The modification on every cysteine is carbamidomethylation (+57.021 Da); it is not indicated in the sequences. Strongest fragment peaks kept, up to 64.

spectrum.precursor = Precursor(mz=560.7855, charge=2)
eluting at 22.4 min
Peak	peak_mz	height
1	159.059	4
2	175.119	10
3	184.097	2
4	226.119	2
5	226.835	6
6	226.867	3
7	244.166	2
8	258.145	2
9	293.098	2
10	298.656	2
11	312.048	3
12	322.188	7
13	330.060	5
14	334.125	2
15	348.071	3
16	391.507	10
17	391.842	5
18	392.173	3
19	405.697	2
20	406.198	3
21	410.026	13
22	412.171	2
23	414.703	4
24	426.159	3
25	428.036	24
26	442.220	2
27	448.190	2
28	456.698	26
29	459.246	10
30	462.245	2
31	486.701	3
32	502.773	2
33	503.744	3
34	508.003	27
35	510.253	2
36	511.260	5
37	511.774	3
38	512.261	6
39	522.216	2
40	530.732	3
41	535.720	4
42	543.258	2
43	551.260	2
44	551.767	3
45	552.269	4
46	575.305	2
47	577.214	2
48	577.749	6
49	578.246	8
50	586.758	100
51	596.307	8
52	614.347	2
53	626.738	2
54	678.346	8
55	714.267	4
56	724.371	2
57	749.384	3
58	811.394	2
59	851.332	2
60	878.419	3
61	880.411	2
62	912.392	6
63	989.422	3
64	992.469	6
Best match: KNEAPASFEK, strong
Elemental formula: C49H77N13O17 | Calculated monoisotopic mass: 1119.5560 Da | Share of listed intensity explained: 8% | Backbone bonds with an ion: 5 of 9 | Protein match: Exodeoxyribonuclease 7 small subunit (xseB, P0A8H1) | Location: 4-13 | Species: Escherichia coli | Order taken from the database: P5-A6, S7-K10
Ion assignments:
226.119: b2-NH3
258.145: y2-H2O
406.198: y3-NH3
510.253: y4
552.269: precursor-NH3++
678.346: y6
749.384: y7
878.419: y8
992.469: y9

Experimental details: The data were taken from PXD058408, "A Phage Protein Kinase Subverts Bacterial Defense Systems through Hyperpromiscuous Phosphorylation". The biological material was derived from Escherichia coli. The study asks how the T7 phage kinase (T7K, gene 0.7) counteracts bacterial defences, using phosphoproteomics of E. coli infected with wild-type T7 and kinase mutants, other phages, or carrying defence systems. The design includes uninfected controls, kinase knockout and catalytic-dead T7 mutants, time courses, and three biological replicates per infection state. The sample: material: cells. Proteolysis: trypsin. The fragments were produced by HCD.